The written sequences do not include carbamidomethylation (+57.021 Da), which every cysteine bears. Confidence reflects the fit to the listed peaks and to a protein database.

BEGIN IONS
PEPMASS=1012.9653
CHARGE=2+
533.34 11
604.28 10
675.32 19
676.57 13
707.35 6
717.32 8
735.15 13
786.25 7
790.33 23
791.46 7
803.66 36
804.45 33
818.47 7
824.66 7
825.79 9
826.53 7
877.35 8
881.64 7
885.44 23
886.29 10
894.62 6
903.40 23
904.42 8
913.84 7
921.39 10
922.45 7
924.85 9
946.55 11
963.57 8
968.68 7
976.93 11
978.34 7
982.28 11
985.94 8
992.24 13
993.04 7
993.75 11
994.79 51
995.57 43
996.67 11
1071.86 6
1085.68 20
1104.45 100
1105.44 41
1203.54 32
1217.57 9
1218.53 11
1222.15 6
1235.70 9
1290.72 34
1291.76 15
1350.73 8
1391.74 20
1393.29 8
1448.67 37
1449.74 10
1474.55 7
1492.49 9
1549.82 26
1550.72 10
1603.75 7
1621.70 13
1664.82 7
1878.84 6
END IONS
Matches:
1. ASMADTGTSVSNLDAAEWAK	99%
Modified residues: none
Elemental formula: C84H133N23O33S
Calculated monoisotopic mass: 2023.9157 Da
Matched intensity: 58%
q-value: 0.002
Fragment annotation:
ion	m/z
y4+	533.34
y5+	604.28
y6+	675.32
a8+	707.35
b8-H2O+	717.32
b8+	735.15
y7+	790.33
y7+ isotope	791.46
y8-H2O+	885.44
y8-H2O+ isotope	886.29
y8+	903.40
y8+ isotope	904.42
b10+	921.39
y18-H2O++	924.85
y10+	1104.45
y10+ isotope	1105.44
y11+	1203.54
b13-H2O+	1217.57
b13-NH3+	1218.53
y12+	1290.72
y12+ isotope	1291.76
y13+	1391.74
y14+	1448.67
y14+ isotope	1449.74
b16-H2O+	1474.55
b16+	1492.49
y15+	1549.82
y15+ isotope	1550.72
b17-H2O+	1603.75
b17+	1621.70
y16+	1664.82
b19+	1878.84

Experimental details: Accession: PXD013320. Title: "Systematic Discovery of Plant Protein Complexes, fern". organism=Ceratopteris richardii. Conditions of this sample: run type: fraction series; material: frond extract; extract: native extract, size exclusion chromatography. For digestion, trypsin was used. The mass spectrometer was Orbitrap Fusion. Fragment masses are of low resolution, good to about 0.5 m/z.